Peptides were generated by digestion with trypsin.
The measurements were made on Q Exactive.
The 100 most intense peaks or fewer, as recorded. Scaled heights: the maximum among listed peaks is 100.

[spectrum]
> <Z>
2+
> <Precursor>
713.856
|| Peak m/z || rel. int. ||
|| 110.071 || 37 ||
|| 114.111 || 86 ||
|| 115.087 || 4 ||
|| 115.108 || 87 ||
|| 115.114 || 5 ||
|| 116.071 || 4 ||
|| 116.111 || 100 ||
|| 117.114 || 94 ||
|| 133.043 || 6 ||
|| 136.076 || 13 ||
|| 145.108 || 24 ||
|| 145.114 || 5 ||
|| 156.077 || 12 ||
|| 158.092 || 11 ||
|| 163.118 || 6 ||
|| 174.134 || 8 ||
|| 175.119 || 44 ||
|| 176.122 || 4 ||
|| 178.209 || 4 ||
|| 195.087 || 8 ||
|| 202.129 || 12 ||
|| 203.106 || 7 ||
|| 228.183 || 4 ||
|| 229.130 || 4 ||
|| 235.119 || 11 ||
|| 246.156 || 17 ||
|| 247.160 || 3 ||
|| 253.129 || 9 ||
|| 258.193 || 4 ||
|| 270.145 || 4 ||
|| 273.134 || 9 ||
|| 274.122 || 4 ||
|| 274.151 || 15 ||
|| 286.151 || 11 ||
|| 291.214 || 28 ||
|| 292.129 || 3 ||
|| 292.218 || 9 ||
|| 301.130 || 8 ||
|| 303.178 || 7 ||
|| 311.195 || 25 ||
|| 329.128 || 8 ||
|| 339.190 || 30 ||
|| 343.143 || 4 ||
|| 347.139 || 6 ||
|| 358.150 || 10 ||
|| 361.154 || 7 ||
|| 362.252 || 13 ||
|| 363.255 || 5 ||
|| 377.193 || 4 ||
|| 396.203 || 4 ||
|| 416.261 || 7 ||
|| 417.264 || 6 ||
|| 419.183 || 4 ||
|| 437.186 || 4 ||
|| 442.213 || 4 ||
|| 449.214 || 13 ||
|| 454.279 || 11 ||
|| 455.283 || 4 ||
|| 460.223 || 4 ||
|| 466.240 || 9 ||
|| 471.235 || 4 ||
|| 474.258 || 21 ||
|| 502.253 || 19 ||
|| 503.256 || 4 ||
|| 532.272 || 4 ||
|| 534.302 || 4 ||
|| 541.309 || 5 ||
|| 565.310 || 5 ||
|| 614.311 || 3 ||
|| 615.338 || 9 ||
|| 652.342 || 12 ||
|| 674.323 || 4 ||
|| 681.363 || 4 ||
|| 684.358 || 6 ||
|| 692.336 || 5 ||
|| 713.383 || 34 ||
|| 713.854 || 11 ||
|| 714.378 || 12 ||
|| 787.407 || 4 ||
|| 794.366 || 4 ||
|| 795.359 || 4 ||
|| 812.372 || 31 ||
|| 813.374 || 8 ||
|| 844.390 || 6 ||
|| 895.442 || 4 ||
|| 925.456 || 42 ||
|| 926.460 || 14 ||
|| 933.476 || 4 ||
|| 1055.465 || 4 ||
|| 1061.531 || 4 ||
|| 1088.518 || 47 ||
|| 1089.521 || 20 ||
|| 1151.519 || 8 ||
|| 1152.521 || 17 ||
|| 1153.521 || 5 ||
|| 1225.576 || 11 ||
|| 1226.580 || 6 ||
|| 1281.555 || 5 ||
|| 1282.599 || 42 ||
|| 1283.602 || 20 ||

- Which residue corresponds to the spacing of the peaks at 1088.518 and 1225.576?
  Peak-to-peak difference 137.058; matches histidine (H), residue mass 137.059.

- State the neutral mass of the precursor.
  1425.697 Da, calculated as (m/z − 1.00728) × 2.

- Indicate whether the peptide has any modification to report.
  Yes, it carries an iTRAQ 4-plex tag on the N-terminus and carbamidomethylation on C5.

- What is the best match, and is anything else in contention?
  (itraq4)-GHYLC(cam)SVYGAR [99%]

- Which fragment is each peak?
  116.111 -> reporter | 117.114 -> reporter | 115.108 -> reporter | 114.111 -> reporter | 1088.518 -> y9 | 175.119 -> y1 | 925.456 -> y8 | 110.071 -> imm H | 812.372 -> y7 | 339.190 -> b2 | 311.195 -> a2 | 145.108 -> tag ion | 474.258 -> a3 | 1089.521 -> y9 isotope | 502.253 -> b3 | 246.156 -> y2 | 926.460 -> y8 isotope | 136.076 -> imm Y | 449.214 -> y4-NH3 | 202.129 -> b1 | 652.342 -> y6 | 158.092 -> y1-NH3 | 1225.576 -> y10 | 713.854 -> precursor²⁺ | 286.151 -> y3-NH3 | 466.240 -> y4 | 615.338 -> b4 | 273.134 -> HY-CO internal | 813.374 -> y7 isotope | 329.128 -> C(cam)SV-H2O internal | 301.130 -> HY internal | 174.134 -> a1 | 303.178 -> y3 | 361.154 -> LC(cam)S internal | 133.043 -> imm C(cam) | 844.390 -> b6-H2O | 1226.580 -> y10 isotope | 347.139 -> C(cam)SV internal | 115.114 -> reporter | 565.310 -> y5 | 794.366 -> y7-H2O | 343.143 -> LC(cam)S-H2O internal | 229.130 -> y2-NH3 | 503.256 -> b3 isotope | 460.223 -> LC(cam)SV internal | 437.186 -> YLC(cam) internal | 274.122 -> LC(cam) internal | 176.122 -> y1 isotope | 292.129 -> YGA internal | 247.160 -> y2 isotope

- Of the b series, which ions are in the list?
  b1, b2, b3 and b4.

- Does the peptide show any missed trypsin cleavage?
  It has none.

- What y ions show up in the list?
  y1, y2, y3, y4, y5, y6, y7, y8, y9 and y10.

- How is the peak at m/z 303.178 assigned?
  m/z 303.178 is due to y3, that is, the last 3 residues (GAR), charge 1+.